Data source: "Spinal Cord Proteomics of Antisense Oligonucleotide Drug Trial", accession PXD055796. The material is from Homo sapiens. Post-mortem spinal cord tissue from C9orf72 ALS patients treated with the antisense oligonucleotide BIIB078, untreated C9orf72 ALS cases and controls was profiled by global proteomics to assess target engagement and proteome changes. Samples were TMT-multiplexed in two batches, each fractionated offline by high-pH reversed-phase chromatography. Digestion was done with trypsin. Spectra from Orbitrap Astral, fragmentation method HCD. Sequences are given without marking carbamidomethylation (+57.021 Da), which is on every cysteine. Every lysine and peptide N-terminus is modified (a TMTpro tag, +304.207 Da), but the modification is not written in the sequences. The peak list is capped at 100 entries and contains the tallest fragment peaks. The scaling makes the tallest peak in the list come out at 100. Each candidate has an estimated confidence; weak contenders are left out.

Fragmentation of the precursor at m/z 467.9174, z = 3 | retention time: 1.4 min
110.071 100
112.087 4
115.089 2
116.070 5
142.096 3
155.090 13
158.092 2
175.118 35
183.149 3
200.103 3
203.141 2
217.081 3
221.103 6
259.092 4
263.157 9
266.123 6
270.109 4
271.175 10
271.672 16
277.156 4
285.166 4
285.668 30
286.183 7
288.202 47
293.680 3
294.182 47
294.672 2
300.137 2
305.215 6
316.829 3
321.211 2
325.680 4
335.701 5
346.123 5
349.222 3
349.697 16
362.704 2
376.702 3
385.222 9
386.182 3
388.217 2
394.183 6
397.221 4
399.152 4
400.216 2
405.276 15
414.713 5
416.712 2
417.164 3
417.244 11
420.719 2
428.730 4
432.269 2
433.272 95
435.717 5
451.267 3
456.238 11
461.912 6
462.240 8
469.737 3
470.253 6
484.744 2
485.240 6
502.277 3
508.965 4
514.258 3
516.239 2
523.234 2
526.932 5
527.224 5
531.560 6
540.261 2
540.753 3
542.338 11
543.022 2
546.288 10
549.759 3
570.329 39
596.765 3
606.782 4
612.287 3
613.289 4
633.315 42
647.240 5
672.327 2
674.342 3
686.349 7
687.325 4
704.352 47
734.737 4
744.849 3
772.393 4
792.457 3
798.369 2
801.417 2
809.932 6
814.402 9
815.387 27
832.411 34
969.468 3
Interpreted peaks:
mz,ion
175.118,y1 +R
288.202,y2 +I
417.244,y3 +E
546.288,y4 +E
633.315,y5 +S
704.352,y6 +A
832.411,y7 +Q
416.712,y7++
969.468,y8 +H
485.240,y8++
433.272,b1 +Q
570.329,b2 +H
285.668,b2++
349.697,b3++ +Q
385.222,b4++ +A
428.730,b5++ +S
158.092,y1-NH3
271.175,y2-NH3
400.216,y3-NH3
686.349,y6-H2O
687.325,y6-NH3
814.402,y7-H2O
815.387,y7-NH3
277.156,b2-NH3++
376.702,b4-NH3++
484.744,b6-NH3++
405.276,a1
542.338,a2
461.912,parent-H2O+++
462.240,parent-NH3+++
200.103,int. QA
217.081,int. SE
259.092,int. EE
266.123,int. HQ
346.123,int. SEE
110.071,imm(H)
112.087,imm(R-NH3)
305.215,cleaved tag
Peptide matches:
1. QHQASEEIR - 99%
Modifications: only the fixed ones
Molecular formula: C52[13C]7H97N17[15N]2O20
Theoretical neutral mass: 1400.7333 Da
Precursor error: -2.1 ppm
Matched intensity: 70%
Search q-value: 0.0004
Protein: Spectrin beta chain, erythrocytic (SPTB, P11277)
Residues: 1973-1981
Protein's organism: Homo sapiens
Observed mass: 1400.730 Da
Order not fixed by the main ion series: none